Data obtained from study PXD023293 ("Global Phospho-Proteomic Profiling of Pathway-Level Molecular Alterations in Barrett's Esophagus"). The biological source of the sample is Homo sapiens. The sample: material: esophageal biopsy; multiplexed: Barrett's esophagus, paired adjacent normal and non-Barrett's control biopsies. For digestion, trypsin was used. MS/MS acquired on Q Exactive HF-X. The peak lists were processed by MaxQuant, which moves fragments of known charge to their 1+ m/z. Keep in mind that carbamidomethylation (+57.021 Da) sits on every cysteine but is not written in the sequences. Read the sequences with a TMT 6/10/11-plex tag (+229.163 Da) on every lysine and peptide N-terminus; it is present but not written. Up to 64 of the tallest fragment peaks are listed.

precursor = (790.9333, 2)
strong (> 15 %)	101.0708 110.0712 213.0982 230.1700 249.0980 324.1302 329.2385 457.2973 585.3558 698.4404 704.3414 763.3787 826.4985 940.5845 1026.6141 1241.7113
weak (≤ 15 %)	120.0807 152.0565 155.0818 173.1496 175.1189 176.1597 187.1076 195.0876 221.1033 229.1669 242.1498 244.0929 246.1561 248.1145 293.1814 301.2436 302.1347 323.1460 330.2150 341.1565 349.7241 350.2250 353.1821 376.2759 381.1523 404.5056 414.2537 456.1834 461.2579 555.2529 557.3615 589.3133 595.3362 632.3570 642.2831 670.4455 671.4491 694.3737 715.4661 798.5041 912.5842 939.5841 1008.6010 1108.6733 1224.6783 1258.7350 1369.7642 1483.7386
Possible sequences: {"VQQLQISVDQHG": "99%"}
Modifications: only the fixed ones
Molecular formula: C65[13C]4H114N19[15N]O22
Precursor error: -0.0 ppm
Bonds covered: 10 of 11
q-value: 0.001
Source protein: Keratin, type II cytoskeletal 4 (KRT4, P19013)
Location: 334-345
Cleavage: one end was not made by the enzyme
Annotated peaks: 101.0708 immonium Q | 110.0712 immonium H | 187.1076 int. SV | 195.0876 y2-H2O | 213.0982 y2 | 230.1700 intact tag | 242.1498 int. QL | 244.0929 int. DQ | 301.2436 a1 | 302.1347 int. SVD | 323.1460 y3-H2O | 324.1302 y3-NH3 | 329.2385 b1 | 341.1565 y3 | 381.1523 int. DQH | 456.1834 y4 | 457.2973 b2 | 555.2529 y5 | 557.3615 a3 | 585.3558 b3 | 642.2831 y6 | 670.4455 a4 | 698.4404 b4 | 798.5041 a5 | 826.4985 b5 | 939.5841 b6 | 1008.6010 b7-H2O | 1026.6141 b7